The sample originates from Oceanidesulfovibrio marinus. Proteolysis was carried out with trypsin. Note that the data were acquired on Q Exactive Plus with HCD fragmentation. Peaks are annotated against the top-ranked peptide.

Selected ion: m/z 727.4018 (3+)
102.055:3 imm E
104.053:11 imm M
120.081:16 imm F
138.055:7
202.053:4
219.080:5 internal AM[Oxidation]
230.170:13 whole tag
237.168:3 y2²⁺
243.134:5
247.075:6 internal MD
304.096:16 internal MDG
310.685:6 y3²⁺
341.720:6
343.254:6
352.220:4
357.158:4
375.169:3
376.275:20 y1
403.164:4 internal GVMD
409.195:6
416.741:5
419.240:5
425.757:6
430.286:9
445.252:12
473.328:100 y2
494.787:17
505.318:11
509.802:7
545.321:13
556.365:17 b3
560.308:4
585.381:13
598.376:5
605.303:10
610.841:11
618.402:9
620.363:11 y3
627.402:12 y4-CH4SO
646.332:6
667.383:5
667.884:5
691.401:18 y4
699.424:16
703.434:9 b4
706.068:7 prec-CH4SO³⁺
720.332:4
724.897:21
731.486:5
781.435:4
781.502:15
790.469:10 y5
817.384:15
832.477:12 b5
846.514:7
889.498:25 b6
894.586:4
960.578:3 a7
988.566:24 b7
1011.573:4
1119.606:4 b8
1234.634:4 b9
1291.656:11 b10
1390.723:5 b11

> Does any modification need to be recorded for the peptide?
Yes. What should be reported: a TMT 6/10/11-plex tag on the N-terminus, oxidation on M14 and a TMT 6/10/11-plex tag on K16.

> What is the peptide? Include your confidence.
1) [TMT6plex]-VNIFEGVMDGVVAM[Oxidation]PK[TMT6plex] 99%

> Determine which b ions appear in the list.
b3, b4, b5, b6, b7, b8, b9, b10 and b11.

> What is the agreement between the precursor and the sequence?
The calculated m/z comes out at 727.4002, for an error of +2.2 ppm.